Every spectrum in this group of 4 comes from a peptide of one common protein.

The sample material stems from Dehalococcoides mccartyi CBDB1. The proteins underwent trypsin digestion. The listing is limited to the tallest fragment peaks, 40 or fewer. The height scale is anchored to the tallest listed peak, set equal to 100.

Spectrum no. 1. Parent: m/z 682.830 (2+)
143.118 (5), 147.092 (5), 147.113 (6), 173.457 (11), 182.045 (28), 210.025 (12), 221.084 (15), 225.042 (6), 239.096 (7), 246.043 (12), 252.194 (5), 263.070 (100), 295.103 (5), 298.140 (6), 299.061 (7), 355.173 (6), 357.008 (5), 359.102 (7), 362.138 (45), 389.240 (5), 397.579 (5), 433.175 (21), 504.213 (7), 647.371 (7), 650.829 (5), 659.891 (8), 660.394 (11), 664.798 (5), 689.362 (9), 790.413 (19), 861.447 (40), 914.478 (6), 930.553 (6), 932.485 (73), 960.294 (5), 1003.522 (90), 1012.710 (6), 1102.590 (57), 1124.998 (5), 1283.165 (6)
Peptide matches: {"DM(+15.99)VAAATNWLEK": "99%"}
Interpreted peaks:
143.118 5 unknown
147.092 5 unknown
147.113 6 y1
173.457 11 unknown
182.045 28 unknown
210.025 12 unknown
221.084 15 unknown
225.042 6 unknown
239.096 7 unknown
246.043 12 unknown
252.194 5 unknown
263.070 100 b2
295.103 5 unknown
298.140 6 b3-CH4SO
299.061 7 unknown
355.173 6 unknown
357.008 5 unknown
359.102 7 unknown
362.138 45 b3
389.240 5 y3
397.579 5 unknown
433.175 21 b4
504.213 7 b5
647.371 7 unknown
650.829 5 p-CH4SO++
659.891 8 unknown
660.394 11 unknown
664.798 5 unknown
689.362 9 y5
790.413 19 y6
861.447 40 y7
914.478 6 y8-H2O
930.553 6 unknown
932.485 73 y8
960.294 5 unknown
1003.522 90 y9
1012.710 6 unknown
1102.590 57 y10
1124.998 5 unknown
1283.165 6 unknown

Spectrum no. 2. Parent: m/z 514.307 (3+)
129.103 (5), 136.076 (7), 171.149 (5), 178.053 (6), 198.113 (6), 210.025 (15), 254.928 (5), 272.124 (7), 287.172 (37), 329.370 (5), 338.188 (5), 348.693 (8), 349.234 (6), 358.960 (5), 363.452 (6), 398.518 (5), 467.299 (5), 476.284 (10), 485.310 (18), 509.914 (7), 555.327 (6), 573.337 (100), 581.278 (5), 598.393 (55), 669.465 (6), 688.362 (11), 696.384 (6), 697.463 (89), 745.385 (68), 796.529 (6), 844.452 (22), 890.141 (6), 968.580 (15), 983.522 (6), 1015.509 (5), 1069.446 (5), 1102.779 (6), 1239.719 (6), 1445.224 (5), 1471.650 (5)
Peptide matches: {"KGVSLIVVGDPTTVR": "99%"}
Interpreted peaks:
129.103 5 unknown
136.076 7 unknown
171.149 5 unknown
178.053 6 unknown
198.113 6 unknown
210.025 15 unknown
254.928 5 unknown
272.124 7 int VGD
287.172 37 y5++
329.370 5 unknown
338.188 5 unknown
348.693 8 unknown
349.234 6 b7++
358.960 5 unknown
363.452 6 unknown
398.518 5 unknown
467.299 5 b5-H2O
476.284 10 y4
485.310 18 b5
509.914 7 unknown
555.327 6 y5-H2O
573.337 100 y5
581.278 5 unknown
598.393 55 b6
669.465 6 a7
688.362 11 y6
696.384 6 unknown
697.463 89 b7
745.385 68 y7
796.529 6 b8
844.452 22 y8
890.141 6 unknown
968.580 15 b10
983.522 6 unknown
1015.509 5 unknown
1069.446 5 unknown
1102.779 6 unknown
1239.719 6 unknown
1445.224 5 unknown
1471.650 5 unknown

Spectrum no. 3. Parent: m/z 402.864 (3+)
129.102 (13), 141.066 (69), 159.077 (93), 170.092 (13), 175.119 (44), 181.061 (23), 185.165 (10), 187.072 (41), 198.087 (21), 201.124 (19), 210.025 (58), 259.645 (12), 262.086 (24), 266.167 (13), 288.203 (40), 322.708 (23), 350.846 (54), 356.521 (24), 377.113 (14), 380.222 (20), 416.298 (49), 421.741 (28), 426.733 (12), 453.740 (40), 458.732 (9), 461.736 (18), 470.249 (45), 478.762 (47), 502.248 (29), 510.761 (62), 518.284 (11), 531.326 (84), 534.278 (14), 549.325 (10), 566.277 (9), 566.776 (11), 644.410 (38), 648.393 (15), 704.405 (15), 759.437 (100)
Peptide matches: {"GENM(+15.99)DIDKIR": "99%"}
Interpreted peaks:
129.102 13 unknown
141.066 69 unknown
159.077 93 a2
170.092 13 unknown
175.119 44 y1
181.061 23 unknown
185.165 10 unknown
187.072 41 b2
198.087 21 unknown
201.124 19 unknown
210.025 58 unknown
259.645 12 unknown
262.086 24 int NM(+15.99)
266.167 13 y4++
288.203 40 y2
322.708 23 y5++
350.846 54 unknown
356.521 24 unknown
377.113 14 int NM(+15.99)D
380.222 20 y6++
416.298 49 y3
421.741 28 y7-CH4SO++
426.733 12 unknown
453.740 40 y7++
458.732 9 unknown
461.736 18 unknown
470.249 45 unknown
478.762 47 y8-CH4SO++
502.248 29 y8-NH3++
510.761 62 y8++
518.284 11 unknown
531.326 84 y4
534.278 14 unknown
549.325 10 unknown
566.277 9 y9-H2O++
566.776 11 y9-H2O++ iso1
644.410 38 y5
648.393 15 unknown
704.405 15 unknown
759.437 100 y6

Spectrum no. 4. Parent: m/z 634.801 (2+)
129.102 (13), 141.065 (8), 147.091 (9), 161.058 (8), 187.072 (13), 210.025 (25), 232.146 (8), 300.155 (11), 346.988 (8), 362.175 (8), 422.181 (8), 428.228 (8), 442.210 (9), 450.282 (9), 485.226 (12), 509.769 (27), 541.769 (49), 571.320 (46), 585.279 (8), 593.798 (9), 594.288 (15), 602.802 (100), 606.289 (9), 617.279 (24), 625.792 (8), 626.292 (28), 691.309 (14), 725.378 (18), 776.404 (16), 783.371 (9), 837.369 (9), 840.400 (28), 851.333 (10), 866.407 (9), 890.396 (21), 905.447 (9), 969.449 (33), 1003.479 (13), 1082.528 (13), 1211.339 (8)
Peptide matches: {"GEIEDM(+15.99)QFRK": "99%"}
Interpreted peaks:
129.102 13 y1-H2O
141.065 8 unknown
147.091 9 unknown
161.058 8 unknown
187.072 13 b2
210.025 25 unknown
232.146 8 unknown
300.155 11 b3
346.988 8 unknown
362.175 8 unknown
422.181 8 unknown
428.228 8 unknown
442.210 9 unknown
450.282 9 y3
485.226 12 y7++
509.769 27 y8-CH4SO++
541.769 49 y8++
571.320 46 unknown
585.279 8 unknown
593.798 9 unknown
594.288 15 unknown
602.802 100 p-CH4SO++
606.289 9 y9++
617.279 24 unknown
625.792 8 p-H2O++
626.292 28 p-NH3++
691.309 14 unknown
725.378 18 y5
776.404 16 y6-CH4SO
783.371 9 unknown
837.369 9 unknown
840.400 28 y6
851.333 10 unknown
866.407 9 unknown
890.396 21 unknown
905.447 9 y7-CH4SO
969.449 33 y7
1003.479 13 unknown
1082.528 13 y8
1211.339 8 unknown

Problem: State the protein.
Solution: DAK2 domain protein (cbdbA1187, A0A916KMW4).

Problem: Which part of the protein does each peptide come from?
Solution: DMVAAATNWLEK (14-25), GEIEDMQFRK (207-216), GENMDIDKIR (251-260), KGVSLIVVGDPTTVR (266-280).

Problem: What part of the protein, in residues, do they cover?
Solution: Coverage 9% (47/544 residues).